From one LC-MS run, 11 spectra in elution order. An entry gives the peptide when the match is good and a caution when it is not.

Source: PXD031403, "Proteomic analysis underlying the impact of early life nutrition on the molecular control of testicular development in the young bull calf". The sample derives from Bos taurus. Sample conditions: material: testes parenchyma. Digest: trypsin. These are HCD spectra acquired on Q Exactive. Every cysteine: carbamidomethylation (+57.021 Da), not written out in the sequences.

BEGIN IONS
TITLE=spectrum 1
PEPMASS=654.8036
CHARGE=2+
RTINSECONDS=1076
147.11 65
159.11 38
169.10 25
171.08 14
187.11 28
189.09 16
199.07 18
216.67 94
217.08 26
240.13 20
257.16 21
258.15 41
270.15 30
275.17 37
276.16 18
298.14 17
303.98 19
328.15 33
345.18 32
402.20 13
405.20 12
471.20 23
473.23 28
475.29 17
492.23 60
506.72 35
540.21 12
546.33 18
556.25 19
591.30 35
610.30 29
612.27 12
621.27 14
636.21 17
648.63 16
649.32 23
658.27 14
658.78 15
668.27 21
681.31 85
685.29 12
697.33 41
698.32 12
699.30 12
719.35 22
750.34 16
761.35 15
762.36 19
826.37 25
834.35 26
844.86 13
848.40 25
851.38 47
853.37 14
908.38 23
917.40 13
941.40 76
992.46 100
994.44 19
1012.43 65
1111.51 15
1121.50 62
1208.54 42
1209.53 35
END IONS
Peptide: VSEGSEQVSEEK via the M+1 peak, 99%
What each peak is: y1 at 147.11; a2 at 159.11; b2-H2O at 169.10; b2 at 187.11; y2-H2O at 258.15; y2 at 276.16; b3-H2O at 298.14; y3 at 405.20; y4 at 492.23; y5 at 591.30; b7-H2O at 699.30; y6 at 719.35; y7 at 848.40; y9 at 992.46; y10 at 1121.50; y11 at 1208.54

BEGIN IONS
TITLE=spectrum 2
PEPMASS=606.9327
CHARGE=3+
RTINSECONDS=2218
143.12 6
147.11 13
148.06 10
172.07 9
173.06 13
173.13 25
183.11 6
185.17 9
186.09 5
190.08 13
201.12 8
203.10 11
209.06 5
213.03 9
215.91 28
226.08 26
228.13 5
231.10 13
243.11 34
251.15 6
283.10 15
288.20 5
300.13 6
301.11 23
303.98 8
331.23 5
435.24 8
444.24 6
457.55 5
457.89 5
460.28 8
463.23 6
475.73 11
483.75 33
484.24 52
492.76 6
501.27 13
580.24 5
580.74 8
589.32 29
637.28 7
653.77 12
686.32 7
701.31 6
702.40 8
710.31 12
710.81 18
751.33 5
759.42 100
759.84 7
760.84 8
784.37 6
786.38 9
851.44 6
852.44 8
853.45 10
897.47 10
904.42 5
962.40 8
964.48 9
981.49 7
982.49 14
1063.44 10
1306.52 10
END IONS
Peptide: DGQVINETSQHHD(-18.01)DLE, 15%; alternatively DGQVINETSQHHDD(-18.01)LE, 15%; alternatively DGQVINETS(-18.01)QHHDDLE, 10%; alternatively anything else, 60%
What each peak is (first sequence): y1 at 148.06; b2 at 173.06; b3-H2O at 283.10; b3 at 301.11; y11++ at 653.77; y12-H2O++ at 701.31; y12++ at 710.31; y13-NH3++ at 751.33; y13++ at 759.84; y8 at 962.40; y9 at 1063.44

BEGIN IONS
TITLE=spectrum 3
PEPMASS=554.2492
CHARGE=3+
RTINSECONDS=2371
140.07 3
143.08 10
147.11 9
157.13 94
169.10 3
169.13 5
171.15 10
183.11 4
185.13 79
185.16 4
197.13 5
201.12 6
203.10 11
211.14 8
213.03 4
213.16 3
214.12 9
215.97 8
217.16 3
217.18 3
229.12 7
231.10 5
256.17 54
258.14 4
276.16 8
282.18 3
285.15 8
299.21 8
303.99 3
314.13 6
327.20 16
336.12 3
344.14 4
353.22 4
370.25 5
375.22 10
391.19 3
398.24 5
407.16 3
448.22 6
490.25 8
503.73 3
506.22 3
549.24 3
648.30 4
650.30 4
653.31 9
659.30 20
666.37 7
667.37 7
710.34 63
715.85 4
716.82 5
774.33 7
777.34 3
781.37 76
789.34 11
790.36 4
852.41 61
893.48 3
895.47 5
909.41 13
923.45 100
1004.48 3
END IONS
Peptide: IDDPTDSKPEDWDK, 85%; alternatively anything else, 15%
What each peak is: y1 at 147.11; a2 at 201.12; b2 at 229.12; b3 at 344.14; y3 at 448.22; y11-H2O++ at 650.30; y11++ at 659.30; y12++ at 716.82; y13++ at 774.33; y6 at 789.34; y8 at 1004.48

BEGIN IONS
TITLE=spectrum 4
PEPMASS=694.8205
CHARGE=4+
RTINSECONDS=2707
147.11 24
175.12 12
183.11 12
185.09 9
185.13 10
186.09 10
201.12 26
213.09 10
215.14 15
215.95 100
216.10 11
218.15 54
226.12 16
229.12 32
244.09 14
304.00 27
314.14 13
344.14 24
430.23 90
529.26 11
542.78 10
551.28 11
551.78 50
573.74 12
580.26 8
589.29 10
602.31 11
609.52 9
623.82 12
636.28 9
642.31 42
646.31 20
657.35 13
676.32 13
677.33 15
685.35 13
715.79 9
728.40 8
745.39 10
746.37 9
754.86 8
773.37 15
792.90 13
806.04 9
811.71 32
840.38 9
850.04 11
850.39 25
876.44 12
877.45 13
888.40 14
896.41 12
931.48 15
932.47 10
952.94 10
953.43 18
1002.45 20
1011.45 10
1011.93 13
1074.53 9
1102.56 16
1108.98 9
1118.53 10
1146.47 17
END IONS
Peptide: IDDPTDSKP(+15.99)EDWDKPEHIPDPDAK, 60%; alternatively IDDP(+15.99)TDSKPEDWDKPEHIPDPDAK, 10%; alternatively anything else, 30%
What each peak is (first sequence): y1 at 147.11; a2 at 201.12; y2 at 218.15; b2 at 229.12; internal DPT at 314.14; b3 at 344.14; y4 at 430.23; internal PTDSK at 529.26; y11++ at 623.82; y6 at 642.31; y21+++ at 811.71; y22+++ at 850.04; y23+++ at 888.40; y15++ at 896.41; y16++ at 952.94; b17-H2O++ at 1002.45; b17++ at 1011.45; y10 at 1118.53

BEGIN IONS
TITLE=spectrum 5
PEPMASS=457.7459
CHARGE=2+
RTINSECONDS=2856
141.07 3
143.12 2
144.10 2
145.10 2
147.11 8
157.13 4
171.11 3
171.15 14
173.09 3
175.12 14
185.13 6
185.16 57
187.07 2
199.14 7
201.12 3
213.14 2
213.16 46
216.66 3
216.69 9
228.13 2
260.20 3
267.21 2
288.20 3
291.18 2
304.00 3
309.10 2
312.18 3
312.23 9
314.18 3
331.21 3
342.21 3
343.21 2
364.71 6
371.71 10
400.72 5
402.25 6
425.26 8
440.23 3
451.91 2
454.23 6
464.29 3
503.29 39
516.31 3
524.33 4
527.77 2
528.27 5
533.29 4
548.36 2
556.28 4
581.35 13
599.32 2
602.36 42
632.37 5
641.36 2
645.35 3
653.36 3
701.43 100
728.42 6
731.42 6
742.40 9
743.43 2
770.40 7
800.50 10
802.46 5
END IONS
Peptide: ADFGVLHR, 85%; alternatively anything else, 15%
Cleavage: one end was not made by the enzyme
What each peak is: y1 at 175.12; b2 at 187.07; y5++ at 291.18; y2 at 312.18; y6++ at 364.71; y3 at 425.26; y4 at 524.33; y5 at 581.35; y6 at 728.42

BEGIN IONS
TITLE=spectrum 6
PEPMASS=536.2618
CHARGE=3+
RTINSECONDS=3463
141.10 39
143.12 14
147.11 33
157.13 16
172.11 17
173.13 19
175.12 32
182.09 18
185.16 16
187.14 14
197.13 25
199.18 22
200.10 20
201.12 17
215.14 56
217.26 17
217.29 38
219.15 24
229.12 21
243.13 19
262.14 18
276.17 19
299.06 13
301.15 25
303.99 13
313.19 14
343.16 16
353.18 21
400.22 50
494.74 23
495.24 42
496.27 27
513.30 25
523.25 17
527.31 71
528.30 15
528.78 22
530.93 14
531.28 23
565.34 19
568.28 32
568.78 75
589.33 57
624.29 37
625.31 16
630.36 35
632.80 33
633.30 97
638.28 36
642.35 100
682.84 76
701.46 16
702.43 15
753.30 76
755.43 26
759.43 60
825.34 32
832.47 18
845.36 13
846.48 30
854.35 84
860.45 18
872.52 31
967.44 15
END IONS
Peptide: ELVEFAQ(+0.98)DDDRLR, 70%; alternatively anything else, 30%
What each peak is: y1 at 175.12; a2 at 215.14; b2 at 243.13; y8++ at 495.24; y9++ at 568.78; y10-H2O++ at 624.29; y10++ at 633.30; y11++ at 682.84

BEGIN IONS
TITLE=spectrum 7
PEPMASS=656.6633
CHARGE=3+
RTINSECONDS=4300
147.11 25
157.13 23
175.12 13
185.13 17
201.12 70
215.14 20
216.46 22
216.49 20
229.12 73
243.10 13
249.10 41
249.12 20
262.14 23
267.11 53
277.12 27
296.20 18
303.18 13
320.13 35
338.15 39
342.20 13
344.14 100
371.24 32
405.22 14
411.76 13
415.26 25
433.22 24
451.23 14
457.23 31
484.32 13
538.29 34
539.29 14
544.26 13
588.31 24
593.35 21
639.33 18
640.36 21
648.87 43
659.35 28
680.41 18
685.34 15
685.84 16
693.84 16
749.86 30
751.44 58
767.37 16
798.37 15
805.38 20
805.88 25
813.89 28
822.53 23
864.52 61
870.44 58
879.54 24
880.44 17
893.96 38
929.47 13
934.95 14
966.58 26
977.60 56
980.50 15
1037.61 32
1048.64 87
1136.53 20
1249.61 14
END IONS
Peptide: VELQELNDRFAN(+0.98)YIDK, 95%
What each peak is: y1 at 147.11; a2 at 201.12; b2 at 229.12; y2 at 262.14; b3 at 342.20; y4 at 538.29; y11++ at 685.34; y11++ 13C at 685.84; y12++ at 749.86; y13-NH3++ at 805.38; y13-NH3++ 13C at 805.88; y13++ at 813.89; y14++ at 870.44; y15++ at 934.95

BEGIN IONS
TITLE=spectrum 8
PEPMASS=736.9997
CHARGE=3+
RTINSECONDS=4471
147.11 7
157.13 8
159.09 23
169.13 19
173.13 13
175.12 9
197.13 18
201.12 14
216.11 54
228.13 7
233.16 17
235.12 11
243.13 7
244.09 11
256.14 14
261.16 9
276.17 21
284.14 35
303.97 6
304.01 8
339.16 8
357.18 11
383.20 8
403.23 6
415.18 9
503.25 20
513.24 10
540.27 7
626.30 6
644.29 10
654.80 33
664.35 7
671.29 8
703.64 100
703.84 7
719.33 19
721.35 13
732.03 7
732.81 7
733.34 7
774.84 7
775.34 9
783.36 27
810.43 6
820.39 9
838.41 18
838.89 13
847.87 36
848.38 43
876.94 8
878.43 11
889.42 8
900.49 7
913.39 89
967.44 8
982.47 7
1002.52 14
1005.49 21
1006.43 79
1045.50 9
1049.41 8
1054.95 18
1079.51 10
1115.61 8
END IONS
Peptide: VPWMEQEGPEYWDRETR via the M+1 peak, 99%
What each peak is: immonium W at 159.09; a2 at 169.13; y1 at 175.12; b2 at 197.13; y2 at 276.17; b3 at 383.20; internal PWM at 415.18; y7++ at 513.24; y9++ at 626.30; y10++ at 654.80; y16+++ at 703.64; y11++ at 719.33; y12-NH3++ at 774.84; y12-NH3++ 13C at 775.34; y12++ at 783.36; y13++ at 847.87; y13++ 13C at 848.38; y14++ at 913.39; y15++ at 1006.43; y16++ at 1054.95

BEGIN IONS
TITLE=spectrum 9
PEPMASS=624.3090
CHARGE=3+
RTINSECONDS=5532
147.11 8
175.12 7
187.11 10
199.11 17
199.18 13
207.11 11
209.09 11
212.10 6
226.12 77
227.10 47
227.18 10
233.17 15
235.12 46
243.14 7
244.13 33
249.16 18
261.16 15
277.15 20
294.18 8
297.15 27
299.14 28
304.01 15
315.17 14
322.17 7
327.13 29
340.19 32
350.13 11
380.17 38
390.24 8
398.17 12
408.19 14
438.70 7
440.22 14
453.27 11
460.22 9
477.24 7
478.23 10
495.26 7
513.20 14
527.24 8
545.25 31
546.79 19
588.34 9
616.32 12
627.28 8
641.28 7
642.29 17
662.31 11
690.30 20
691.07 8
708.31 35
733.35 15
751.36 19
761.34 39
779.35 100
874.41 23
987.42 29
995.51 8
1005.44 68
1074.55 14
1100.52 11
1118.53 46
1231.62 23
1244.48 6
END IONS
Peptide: no confident match

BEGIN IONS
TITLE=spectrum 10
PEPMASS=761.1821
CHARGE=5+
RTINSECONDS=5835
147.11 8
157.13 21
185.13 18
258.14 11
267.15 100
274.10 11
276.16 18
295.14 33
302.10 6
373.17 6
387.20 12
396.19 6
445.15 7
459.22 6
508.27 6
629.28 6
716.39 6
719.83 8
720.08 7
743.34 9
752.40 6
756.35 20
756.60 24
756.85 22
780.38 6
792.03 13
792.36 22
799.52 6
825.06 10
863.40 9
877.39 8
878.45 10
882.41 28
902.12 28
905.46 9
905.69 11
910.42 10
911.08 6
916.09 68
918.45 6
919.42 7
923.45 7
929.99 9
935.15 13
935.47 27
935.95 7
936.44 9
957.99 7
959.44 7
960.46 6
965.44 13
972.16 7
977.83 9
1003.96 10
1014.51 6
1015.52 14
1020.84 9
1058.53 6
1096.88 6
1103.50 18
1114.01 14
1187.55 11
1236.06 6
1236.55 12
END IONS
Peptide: LADDVDLEQVANETHGHVGADLAALCSEAALQAIRK via the M+1 peak, 10%; alternatively LADDVDLEQVAN(+0.98)ETHGHVGADLAALCSEAALQAIRK, 10%; alternatively LADDVDLEQVANETHGHVGADLAALCSEAALQ(+0.98)AIRK, 5%; alternatively anything else, 75%
What each peak is (first sequence): y1 at 147.11; a2 at 157.13; b2 at 185.13; b6 at 629.28; y7 at 799.52

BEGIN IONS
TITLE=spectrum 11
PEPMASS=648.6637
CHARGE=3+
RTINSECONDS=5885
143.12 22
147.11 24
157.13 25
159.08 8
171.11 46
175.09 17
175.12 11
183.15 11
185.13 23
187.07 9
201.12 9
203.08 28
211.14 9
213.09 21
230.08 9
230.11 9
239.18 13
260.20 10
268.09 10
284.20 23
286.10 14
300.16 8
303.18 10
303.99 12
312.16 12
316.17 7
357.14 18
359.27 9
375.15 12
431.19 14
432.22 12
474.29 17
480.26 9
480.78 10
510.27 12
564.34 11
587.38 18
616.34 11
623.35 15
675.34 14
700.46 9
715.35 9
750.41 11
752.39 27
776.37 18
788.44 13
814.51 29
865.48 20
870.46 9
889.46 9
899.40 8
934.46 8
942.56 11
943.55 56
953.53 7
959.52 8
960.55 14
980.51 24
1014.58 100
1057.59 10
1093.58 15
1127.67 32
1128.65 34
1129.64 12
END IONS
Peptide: GEETPIIVGSALCALEQR via the M+1 peak, 80%; alternatively anything else, 20%
What each peak is: a2 at 159.08; y1 at 175.12; b2 at 187.07; y5-NH3++ at 300.16; y2 at 303.18; y3 at 432.22; y5 at 616.34; y6 at 776.37; y16-NH3++ at 870.46; y7 at 889.46